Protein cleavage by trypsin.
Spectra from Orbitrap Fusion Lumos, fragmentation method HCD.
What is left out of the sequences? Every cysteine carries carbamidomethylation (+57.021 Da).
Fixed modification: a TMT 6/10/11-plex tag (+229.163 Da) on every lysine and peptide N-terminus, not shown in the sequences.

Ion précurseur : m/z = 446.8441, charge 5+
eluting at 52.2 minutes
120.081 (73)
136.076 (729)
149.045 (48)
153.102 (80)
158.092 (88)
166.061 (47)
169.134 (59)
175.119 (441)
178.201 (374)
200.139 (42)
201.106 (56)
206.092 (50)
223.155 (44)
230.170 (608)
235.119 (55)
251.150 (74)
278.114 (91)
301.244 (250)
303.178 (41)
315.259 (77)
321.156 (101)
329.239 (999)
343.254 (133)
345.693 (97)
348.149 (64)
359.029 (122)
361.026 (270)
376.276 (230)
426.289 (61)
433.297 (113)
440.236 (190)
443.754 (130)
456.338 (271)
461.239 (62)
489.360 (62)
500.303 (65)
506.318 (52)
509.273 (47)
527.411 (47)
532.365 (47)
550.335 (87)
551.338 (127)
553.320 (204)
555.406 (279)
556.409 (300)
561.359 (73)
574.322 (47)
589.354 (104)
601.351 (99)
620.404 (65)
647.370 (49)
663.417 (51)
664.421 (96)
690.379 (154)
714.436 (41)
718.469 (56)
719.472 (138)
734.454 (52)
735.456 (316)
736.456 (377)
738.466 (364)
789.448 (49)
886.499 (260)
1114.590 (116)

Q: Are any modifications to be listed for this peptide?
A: None.

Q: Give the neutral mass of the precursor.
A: Neutral mass = 5 × (m/z − 1.00728) = 2229.184 Da.

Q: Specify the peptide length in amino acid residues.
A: It has 16 residues.

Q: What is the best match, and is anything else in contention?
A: VPYYNIHPMPVHLHQR, very high

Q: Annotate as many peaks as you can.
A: y1 175.119, y2 303.178, y3 440.236, y4 553.320, y5 690.379, y5++ 345.693, y6 789.448, y7 886.499, y7++ 443.754, y8++ 509.273, y9 1114.590, b1 329.239, b2 426.289, b3 589.354, y1-NH3 158.092, a1 301.244, a3 561.359, internal IH-CO 223.155, internal HP 235.119, internal IH 251.150, internal YN 278.114, Y immonium 136.076, cleaved tag 230.170

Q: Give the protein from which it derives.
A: GDH/6PGL endoplasmic bifunctional protein (H6pd, Q8CFX1), residues 644 to 659.

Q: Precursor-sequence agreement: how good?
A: That is an error of +0.4 ppm, since the calculated m/z is 446.8439.